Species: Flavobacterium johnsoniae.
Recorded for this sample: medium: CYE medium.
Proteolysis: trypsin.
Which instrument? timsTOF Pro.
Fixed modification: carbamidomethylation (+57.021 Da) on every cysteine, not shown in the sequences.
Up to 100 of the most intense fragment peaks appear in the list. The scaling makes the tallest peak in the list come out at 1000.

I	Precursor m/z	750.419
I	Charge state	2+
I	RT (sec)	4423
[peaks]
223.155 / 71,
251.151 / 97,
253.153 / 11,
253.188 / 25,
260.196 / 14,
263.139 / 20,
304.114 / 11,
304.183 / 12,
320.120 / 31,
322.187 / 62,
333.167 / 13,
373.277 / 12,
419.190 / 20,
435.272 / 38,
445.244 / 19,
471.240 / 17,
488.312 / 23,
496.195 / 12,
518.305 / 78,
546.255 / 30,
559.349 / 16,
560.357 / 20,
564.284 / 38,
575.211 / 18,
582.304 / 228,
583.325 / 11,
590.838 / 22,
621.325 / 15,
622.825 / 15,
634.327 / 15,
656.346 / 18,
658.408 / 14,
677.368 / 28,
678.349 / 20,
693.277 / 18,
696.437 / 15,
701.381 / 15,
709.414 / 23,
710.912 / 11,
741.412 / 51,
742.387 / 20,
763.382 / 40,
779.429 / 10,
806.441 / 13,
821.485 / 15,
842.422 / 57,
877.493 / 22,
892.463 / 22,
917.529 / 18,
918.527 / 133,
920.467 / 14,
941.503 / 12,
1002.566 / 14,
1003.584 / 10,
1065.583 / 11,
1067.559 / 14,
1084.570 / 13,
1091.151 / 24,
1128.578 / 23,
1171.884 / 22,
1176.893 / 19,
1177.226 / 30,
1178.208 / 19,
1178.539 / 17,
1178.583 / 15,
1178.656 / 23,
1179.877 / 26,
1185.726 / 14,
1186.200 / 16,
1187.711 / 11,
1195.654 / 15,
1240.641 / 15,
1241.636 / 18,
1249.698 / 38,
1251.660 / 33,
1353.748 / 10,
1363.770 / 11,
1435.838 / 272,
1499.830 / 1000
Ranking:
#1 HLALM[Oxidation]PYVADLLK, 99%
Formula: C70H114N16O18S | Calculated mass: 1498.8218 Da | Intensity explained: 63% | Backbone bonds with an ion: 11 of 12 | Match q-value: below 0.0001 | Organism: Flavobacterium johnsoniae | Neutral mass: 1498.823 Da | Order taken from the database: H1-L2
Fragment annotation: 223.155 is a2 | 251.151 is b2 | 260.196 is y2 | 322.187 is b3 | 373.277 is y3 | 435.272 is b4 | 471.240 is b8++ | 488.312 is y4 | 546.255 is int(PYVAD) | 559.349 is y5 | 564.284 is b10++ | 582.304 is b5 | 658.408 is y6 | 677.368 is b12++ | 741.412 is precursor-H2O++ | 821.485 is y7 | 842.422 is b7 | 877.493 is b8-CH4SO | 918.527 is y8 | 941.503 is b8 | 1065.583 is y9 | 1178.656 is y10 | 1240.641 is b11 | 1241.636 is b11 iso1 | 1249.698 is y11 | 1353.748 is b12 | 1499.830 is precursor